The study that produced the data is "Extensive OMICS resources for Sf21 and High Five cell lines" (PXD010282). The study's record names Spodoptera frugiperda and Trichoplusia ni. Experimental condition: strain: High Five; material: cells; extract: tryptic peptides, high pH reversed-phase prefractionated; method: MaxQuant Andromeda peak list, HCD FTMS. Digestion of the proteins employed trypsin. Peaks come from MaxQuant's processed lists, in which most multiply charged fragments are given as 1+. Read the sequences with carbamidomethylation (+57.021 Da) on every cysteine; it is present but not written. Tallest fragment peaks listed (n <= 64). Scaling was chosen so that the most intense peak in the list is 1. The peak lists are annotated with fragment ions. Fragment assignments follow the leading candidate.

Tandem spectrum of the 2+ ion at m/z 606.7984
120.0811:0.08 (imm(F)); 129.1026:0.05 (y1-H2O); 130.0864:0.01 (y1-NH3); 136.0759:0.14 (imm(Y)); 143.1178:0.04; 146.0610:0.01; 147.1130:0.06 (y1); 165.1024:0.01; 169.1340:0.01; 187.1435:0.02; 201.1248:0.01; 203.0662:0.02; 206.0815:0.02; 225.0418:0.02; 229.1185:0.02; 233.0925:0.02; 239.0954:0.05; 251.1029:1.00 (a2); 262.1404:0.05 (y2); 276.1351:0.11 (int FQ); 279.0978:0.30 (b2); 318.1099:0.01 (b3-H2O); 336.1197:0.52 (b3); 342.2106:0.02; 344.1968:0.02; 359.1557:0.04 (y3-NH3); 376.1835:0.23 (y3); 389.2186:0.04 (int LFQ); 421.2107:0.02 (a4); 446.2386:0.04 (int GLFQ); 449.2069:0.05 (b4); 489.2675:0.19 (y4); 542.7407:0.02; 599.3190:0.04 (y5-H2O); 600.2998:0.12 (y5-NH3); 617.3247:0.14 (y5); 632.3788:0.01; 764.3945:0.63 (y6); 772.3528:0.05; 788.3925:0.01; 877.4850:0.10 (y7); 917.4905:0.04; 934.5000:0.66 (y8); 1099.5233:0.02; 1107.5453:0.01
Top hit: DYGLFQINDK
Conf.: almost certain, 99%
Alternative assignments: -
Chemical formula: C55H81N13O18; Theoretical neutral mass: 1211.5823 Da; Error: -0.0 ppm; Share of listed intensity explained: 91%; Bonds covered: 8 of 9; Residues whose order the peaks leave open: D1-Y2